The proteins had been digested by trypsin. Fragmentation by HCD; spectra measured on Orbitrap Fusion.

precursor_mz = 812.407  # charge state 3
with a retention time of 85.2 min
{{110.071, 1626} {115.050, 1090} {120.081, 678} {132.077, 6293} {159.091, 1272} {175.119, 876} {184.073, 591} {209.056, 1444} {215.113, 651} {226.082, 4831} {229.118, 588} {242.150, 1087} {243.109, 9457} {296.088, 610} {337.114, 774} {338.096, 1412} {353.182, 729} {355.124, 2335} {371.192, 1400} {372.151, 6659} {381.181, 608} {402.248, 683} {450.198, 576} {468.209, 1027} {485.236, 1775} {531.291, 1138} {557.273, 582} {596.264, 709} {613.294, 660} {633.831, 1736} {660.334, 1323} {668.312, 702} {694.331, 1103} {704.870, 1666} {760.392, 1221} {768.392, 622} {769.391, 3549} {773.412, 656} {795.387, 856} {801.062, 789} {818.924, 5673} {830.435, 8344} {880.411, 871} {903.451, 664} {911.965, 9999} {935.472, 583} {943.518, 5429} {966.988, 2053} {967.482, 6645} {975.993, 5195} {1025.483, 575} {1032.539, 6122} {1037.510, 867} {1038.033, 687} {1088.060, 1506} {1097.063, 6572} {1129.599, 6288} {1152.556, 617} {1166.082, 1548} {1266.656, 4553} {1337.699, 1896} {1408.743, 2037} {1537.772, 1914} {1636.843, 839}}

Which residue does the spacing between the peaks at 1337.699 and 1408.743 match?
The residue mass of alanine (A) is 71.037, which matches the gap of 71.044.

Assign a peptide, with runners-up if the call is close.
NQELQWVEAAHWIGLEENLR [99%]

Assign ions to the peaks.
110.07 [imm H]; 159.09 [imm W]; 175.12 [y_1]; 215.11 [a_2]; 226.08 [b_2-NH3]; 229.12 [int(VE)]; 242.15 [int(LQ)]; 243.11 [b_2]; 353.18 [int(QEL-H2O)]; 355.12 [b_3-NH3]; 371.19 [int(QEL)]; 372.15 [b_3]; 402.25 [y_3]; 468.21 [b_4-NH3]; 485.24 [b_4]; 531.29 [y_4]; 557.27 [int(ELQW)]; 596.26 [b_5-NH3]; 613.29 [b_5]; 633.83 [y_10(2+)]; 660.33 [y_5]; 704.87 [y_12(2+)]; 760.39 [y_13-H2O(2+)]; 769.39 [y_13(2+)]; 773.41 [y_6]; 818.92 [y_14(2+)]; 830.44 [y_7]; 903.45 [y_15-NH3(2+)]; 911.97 [y_15(2+)]; 943.52 [y_8]; 966.99 [y_16-H2O(2+)]; 967.48 [y_16-NH3(2+)]; 975.99 [y_16(2+)]; 1032.54 [y_17(2+)]; 1088.06 [y_18-H2O(2+)]; 1097.06 [y_18(2+)]; 1129.60 [y_9]; 1266.66 [y_10]; 1337.70 [y_11]; 1408.74 [y_12]; 1537.77 [y_13]; 1636.84 [y_14]